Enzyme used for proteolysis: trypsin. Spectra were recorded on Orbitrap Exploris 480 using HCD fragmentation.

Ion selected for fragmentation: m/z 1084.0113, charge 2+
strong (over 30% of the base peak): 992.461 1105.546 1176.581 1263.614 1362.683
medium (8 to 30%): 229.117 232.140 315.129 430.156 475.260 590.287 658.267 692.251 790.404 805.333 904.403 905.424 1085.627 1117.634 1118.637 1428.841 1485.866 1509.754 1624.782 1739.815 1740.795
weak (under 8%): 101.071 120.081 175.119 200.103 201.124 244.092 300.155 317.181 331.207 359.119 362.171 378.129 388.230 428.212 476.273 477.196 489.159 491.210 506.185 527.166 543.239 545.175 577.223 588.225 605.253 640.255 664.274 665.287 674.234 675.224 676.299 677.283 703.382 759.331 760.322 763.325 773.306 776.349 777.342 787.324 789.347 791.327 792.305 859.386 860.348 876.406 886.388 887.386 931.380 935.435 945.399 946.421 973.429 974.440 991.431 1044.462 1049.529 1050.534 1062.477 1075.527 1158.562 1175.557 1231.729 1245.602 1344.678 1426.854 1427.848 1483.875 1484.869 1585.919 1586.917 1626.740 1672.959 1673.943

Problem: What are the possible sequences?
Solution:
1. IDAQDDFVSALSDSIDSGVGR, firm, 99%

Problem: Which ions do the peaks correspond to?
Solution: 175.12 -> y1; 232.14 -> y2; 331.21 -> y3; 388.23 -> y4; 475.26 -> y5; 590.29 -> y6; 790.40 -> y8; 905.42 -> y9; 992.46 -> y10; 1105.55 -> y11; 1176.58 -> y12; 1263.61 -> y13; 1362.68 -> y14; 1509.75 -> y15; 1624.78 -> y16; 1739.82 -> y17; 229.12 -> b2; 300.16 -> b3; 428.21 -> b4; 543.24 -> b5; 658.27 -> b6; 805.33 -> b7; 904.40 -> b8; 991.43 -> b9; 1062.48 -> b10; 1175.56 -> b11; 1158.56 -> y12-H2O; 1245.60 -> y13-H2O; 1344.68 -> y14-H2O; 640.26 -> b6-H2O; 787.32 -> b7-H2O; 886.39 -> b8-H2O; 973.43 -> b9-H2O; 1044.46 -> b10-H2O; 201.12 -> a2; 777.34 -> a7; 876.41 -> a8; 200.10 -> int AQ; 244.09 -> int QD; 315.13 -> int DAQ; 359.12 -> int QDD; 362.17 -> int DFV; 378.13 -> int DDF; 430.16 -> int DAQD; 477.20 -> int DDFV; 506.19 -> int QDDF; 101.07 -> immonium Q; 120.08 -> immonium F; 887.39 -> b8-H2O isotope; 974.44 -> b9-H2O isotope

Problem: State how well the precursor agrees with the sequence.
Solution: The error is +0.2 ppm, given a calculated m/z of 1084.0111.